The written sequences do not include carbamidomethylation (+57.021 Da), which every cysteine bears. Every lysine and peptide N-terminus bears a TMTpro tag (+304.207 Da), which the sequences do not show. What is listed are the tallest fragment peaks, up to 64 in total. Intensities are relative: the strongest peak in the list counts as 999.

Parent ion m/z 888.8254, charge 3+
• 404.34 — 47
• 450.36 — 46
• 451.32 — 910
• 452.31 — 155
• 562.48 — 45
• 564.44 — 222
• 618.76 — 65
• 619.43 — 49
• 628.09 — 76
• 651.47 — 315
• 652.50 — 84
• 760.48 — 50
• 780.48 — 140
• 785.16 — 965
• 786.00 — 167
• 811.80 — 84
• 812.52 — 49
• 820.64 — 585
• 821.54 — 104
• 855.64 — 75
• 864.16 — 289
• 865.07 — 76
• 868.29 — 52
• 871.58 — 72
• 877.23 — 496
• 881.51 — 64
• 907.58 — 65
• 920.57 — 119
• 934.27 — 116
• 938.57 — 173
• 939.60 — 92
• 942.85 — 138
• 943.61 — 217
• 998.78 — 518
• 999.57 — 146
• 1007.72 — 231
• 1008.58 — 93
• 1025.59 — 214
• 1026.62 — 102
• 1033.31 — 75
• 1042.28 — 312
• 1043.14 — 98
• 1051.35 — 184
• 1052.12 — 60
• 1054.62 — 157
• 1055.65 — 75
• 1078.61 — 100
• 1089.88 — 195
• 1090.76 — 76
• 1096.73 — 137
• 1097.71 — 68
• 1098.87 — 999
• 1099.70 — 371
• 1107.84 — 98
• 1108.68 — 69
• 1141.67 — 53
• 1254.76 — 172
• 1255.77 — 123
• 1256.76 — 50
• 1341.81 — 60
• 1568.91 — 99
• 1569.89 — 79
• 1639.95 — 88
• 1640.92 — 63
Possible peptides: {"VLNEFFSLSNLASGTESIK": "firm, 99%"}
Chemical formula: C108[13C]14H196N24[15N]4O37 | Theoretical neutral mass: 2663.4667 Da | Precursor error: -4.6 ppm | Explained intensity: 74% | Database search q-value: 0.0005 | Residues whose order the peaks leave open: L2-E4, N10-L11
Matched peaks:
ion	m/z
b1	404.34
y1	451.32
y1 iso1	452.31
y2	564.44
y3	651.47
y3 iso1	652.50
b4	760.48
y4	780.48
b11 2+	785.16
b12 2+	820.64
b13 2+	864.16
y5	881.51
b5	907.58
y6-H2O	920.57
b15-H2O 2+	934.27
y6	938.57
y6 iso1	939.60
b15 2+	942.85
b16-H2O 2+	998.78
b16 2+	1007.72
y7	1025.59
b17-H2O 2+	1042.28
b17 2+	1051.35
b6	1054.62
b6 iso1	1055.65
y8-H2O	1078.61
y8	1096.73
y8 iso1	1097.71
b18-H2O 2+	1098.87
b18 2+	1107.84
b7	1141.67
b8	1254.76
b8 iso1	1255.77
b9	1341.81
b11	1568.91
b11 iso1	1569.89
b12	1639.95
b12 iso1	1640.92

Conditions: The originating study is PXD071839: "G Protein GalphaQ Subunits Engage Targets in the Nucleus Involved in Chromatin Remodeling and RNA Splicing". The sample was taken from Homo sapiens. Recorded for this sample: strain: HEK293A; material: cells; extract: streptavidin pulldown of biotinylated proteins; multiplexed conditions: Galphaq(Q209L)-TurboID, Galphaq(wild type)-TurboID, TurboID-CaaX control. Proteins were digested with trypsin. The spectra come from Orbitrap Fusion, and fragmentation was by CID. MS2 resolution: low (0.5 m/z tolerance).